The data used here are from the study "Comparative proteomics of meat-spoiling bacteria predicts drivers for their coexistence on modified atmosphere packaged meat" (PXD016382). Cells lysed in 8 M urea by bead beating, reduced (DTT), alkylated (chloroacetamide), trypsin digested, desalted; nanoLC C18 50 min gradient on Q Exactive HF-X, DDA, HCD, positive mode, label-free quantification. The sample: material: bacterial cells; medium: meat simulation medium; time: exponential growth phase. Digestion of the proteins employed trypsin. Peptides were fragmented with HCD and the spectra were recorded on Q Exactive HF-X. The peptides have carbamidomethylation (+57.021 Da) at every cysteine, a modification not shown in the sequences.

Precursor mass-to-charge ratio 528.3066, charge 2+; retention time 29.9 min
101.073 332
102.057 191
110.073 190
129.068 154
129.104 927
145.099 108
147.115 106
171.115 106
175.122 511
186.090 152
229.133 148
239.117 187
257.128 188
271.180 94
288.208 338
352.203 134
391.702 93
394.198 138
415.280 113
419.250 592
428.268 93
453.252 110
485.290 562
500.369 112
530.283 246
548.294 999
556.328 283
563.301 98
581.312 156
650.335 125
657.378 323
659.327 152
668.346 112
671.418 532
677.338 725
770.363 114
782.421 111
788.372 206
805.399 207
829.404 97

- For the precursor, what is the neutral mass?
  It comes to 1054.599 Da, via (m/z − 1.00728) × 2.

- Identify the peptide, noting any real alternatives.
  GAGAQPEIGKK
ID confidence: almost certain

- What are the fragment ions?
  147.115: y1
671.418: y6
129.068: b2
186.090: b3
257.128: b4
129.104: y1-H2O
239.117: b4-H2O
101.073: a2
229.133: a4
102.057: immonium E